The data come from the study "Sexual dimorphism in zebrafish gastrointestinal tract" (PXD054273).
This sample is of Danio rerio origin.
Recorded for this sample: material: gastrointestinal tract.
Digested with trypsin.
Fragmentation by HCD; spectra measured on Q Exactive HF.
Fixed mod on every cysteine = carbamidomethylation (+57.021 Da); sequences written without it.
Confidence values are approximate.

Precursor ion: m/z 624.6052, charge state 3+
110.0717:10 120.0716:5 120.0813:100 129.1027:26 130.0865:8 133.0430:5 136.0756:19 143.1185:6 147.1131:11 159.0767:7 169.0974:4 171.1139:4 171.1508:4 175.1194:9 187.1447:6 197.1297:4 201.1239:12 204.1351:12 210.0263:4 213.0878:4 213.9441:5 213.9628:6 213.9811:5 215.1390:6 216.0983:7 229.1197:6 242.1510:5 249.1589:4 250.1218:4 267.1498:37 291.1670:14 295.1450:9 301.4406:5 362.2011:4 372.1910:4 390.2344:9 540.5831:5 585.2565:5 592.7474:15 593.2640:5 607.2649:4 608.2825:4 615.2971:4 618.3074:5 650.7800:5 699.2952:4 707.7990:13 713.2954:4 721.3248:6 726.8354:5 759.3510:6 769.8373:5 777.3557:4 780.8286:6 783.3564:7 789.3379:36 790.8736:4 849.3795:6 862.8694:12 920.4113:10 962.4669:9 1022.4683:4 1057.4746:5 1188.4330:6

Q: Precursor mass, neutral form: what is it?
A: 1870.794 Da, from (m/z − 1.00728) × 3.

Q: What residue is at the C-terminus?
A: The residue is lysine (K).

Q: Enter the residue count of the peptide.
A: Length: 15 residues.

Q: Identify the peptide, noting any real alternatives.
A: FFYNDQHHYDDVSGK
Chance of being right: 99%

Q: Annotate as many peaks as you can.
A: y1 at 147.11, y2 at 204.14, y3 at 291.17, y4 at 390.23, y7 at 783.36, y8 at 920.41, y9 at 1057.47, y10(2+) at 593.26, y11(2+) at 650.78, y12(2+) at 707.80, y13(2+) at 789.34, y14(2+) at 862.87, b2 at 295.15, y1-18 at 129.10, y1-17 at 130.09, y12-17(2+) at 699.30, y13-17(2+) at 780.83, a2 at 267.15, imm(H) at 110.07, imm(F) at 120.08, imm(Y) at 136.08

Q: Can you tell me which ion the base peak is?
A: The ion imm(F) accounts for m/z 120.0813: the immonium ion of phenylalanine.

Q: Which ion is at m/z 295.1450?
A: m/z 295.1450 represents b2, namely the first 2 residues (FF), charge 1+.

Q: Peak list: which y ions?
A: y1, y2, y3, y4, y7, y8, y9, y10, y11, y12, y13 and y14.